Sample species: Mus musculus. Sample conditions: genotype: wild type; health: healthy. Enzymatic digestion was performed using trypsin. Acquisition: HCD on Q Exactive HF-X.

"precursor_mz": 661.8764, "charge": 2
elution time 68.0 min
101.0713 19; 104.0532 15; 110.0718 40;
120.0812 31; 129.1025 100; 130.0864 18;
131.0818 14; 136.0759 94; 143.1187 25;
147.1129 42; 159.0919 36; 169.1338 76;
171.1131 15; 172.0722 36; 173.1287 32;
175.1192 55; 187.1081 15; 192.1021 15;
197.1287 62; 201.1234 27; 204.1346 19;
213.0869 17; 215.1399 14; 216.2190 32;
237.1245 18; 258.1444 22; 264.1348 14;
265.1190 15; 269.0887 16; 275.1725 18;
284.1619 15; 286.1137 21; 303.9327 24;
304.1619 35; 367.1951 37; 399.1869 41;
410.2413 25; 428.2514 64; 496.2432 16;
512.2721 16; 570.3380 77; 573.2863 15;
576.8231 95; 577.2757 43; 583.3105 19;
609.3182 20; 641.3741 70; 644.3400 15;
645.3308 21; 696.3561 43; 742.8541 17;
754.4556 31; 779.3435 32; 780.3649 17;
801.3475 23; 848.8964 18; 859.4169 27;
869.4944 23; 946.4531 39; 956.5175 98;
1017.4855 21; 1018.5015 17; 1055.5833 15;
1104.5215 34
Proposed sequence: AVPVSN[Deamidated]IAPAAVGR (99%)
Modifications: deamidation on N6
Chemical formula: C58H99N17O18
Mass error: +2.2 ppm
Share of listed intensity explained: 28%
Protein: Pyridoxal-dependent decarboxylase domain-containing protein 1 (Pdxdc1, Q99K01)
Residues: 407-420
Species: Mus musculus
Observed mass: 1321.738 Da
Order not fixed by the main ion series: A1-V2, S5-N6, P9-G13
Matched peaks: [(175.1192, "y1 +R"), (570.3380, "y6"), (641.3741, "y7 +A"), (754.4556, "y8 +I"), (956.5175, "y10 +SN[Deamidated]"), (1055.5833, "y11 +V"), (576.8231, "y12++ +P"), (171.1131, "b2 +AV"), (143.1187, "a2"), (284.1619, "int. PVS"), (399.1869, "int. PVSN[Deamidated]"), (512.2721, "int. PVSN[Deamidated]I"), (583.3105, "int. PVSN[Deamidated]IA")]